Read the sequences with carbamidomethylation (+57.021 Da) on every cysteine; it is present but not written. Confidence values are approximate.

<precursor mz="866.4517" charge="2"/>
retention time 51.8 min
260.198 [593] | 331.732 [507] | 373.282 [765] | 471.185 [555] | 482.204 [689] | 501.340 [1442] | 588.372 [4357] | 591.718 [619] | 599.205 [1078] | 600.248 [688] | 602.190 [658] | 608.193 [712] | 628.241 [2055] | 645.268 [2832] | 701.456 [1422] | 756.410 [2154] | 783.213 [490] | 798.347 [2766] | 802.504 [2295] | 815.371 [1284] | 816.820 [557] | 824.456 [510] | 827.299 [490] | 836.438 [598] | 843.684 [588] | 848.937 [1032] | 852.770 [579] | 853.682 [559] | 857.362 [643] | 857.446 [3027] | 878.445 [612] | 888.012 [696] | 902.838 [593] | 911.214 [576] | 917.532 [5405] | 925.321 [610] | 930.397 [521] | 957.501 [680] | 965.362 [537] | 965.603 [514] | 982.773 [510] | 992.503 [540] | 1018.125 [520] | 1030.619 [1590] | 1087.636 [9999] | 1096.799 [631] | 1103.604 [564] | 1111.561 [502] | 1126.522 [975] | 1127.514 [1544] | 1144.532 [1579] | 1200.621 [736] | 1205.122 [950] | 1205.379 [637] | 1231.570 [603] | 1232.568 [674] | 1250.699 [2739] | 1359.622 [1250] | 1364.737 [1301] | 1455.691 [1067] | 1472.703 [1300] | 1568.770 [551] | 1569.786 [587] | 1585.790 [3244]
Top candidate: GYFNYGLDTLSQIIK
Estimated confidence: very strong
PTMs: none | Molecular formula: C81H122N18O24 | Calculated monoisotopic mass: 1730.8879 Da | Mass error: +0.5 ppm | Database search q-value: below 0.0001 | Protein: 4,4'-diaponeurosporene oxygenase (crtP, Q99R73) | Residues the ladder does not order: G1-Y2
Peak assignments: 260.198 y2+, 373.282 y3+, 482.204 b4+, 501.340 y4+, 588.372 y5+, 628.241 b5-NH3+, 645.268 b5+, 701.456 y6+, 756.410 y13++, 798.347 b7-NH3+, 802.504 y7+, 815.371 b7+, 857.446 parent-H2O++, 917.532 y8+, 930.397 b8+, 1030.619 y9+, 1087.636 y10+, 1126.522 b10-H2O+, 1127.514 b10-NH3+, 1144.532 b10+, 1231.570 b11+, 1232.568 b11+ isotope, 1250.699 y11+, 1359.622 b12+, 1364.737 y12+, 1455.691 b13-NH3+, 1472.703 b13+, 1568.770 b14-NH3+, 1569.786 b14-NH3+ isotope, 1585.790 b14+

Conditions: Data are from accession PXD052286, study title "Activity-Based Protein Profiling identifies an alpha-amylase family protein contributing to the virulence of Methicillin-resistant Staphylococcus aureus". Source species: Staphylococcus aureus. Digested with trypsin. Run on LTQ Orbitrap, fragmented with CID.